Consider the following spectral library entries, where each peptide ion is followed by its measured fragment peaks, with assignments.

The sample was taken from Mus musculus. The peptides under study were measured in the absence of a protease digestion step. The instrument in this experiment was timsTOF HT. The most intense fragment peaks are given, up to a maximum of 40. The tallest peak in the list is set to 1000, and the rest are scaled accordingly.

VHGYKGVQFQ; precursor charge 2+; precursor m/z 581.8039
209.14(114) "a2"
220.11(60)
237.14(65)
285.16(62) "internal GVQ"
294.15(97) "y2"
404.19(124) "y3-H2O"
436.73(69)
450.26(55)
460.97(57)
489.67(58)
494.77(55)
495.27(57)
499.77(85) "b9-H2O²⁺"
500.26(138) "b9-NH3²⁺"
508.77(215) "b9²⁺"
532.27(1000) "y9²⁺"
532.78(66)
533.25(71)
564.28(145)
572.81(128) "parent-H2O²⁺"
573.29(141) "parent-NH3²⁺"
602.19(70)
633.34(73)
642.34(111) "b6"
741.41(168) "b7"
742.40(53)
753.41(63)
770.39(104)
780.41(82)
852.44(64) "b8-NH3"
869.46(182) "b8"
870.45(72)
884.41(58)
891.42(54)
909.43(65)
909.45(69) "y8-NH3"
917.45(57)
917.46(80)
926.47(781) "y8"
1016.53(160) "b9"
Assignment confidence: almost certain, 99%

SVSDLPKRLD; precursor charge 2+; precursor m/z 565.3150
187.11(42)
212.13(40)
268.17(37)
314.69(46) "y5²⁺"
371.16(58)
371.24(125) "y6²⁺"
374.25(38)
389.17(159) "b4"
429.26(46)
472.26(214) "y8²⁺"
472.78(43)
473.24(65)
474.26(38)
484.24(51) "b5-H2O"
495.36(47)
498.80(52) "b9²⁺"
500.82(39)
502.26(41)
510.79(45)
513.33(47)
529.59(67)
531.33(62) "y4"
535.36(39)
544.29(51)
549.62(40)
556.34(37)
573.52(37)
597.32(40)
599.33(38)
611.35(107) "y5-NH3"
628.38(1000) "y5"
723.45(67) "y6-H2O"
741.44(63)
741.46(147) "y6"
744.39(66)
856.49(206) "y7"
925.48(37)
926.49(51) "y8-NH3"
943.52(426) "y8"
947.26(50)
Assignment confidence: almost certain, 99%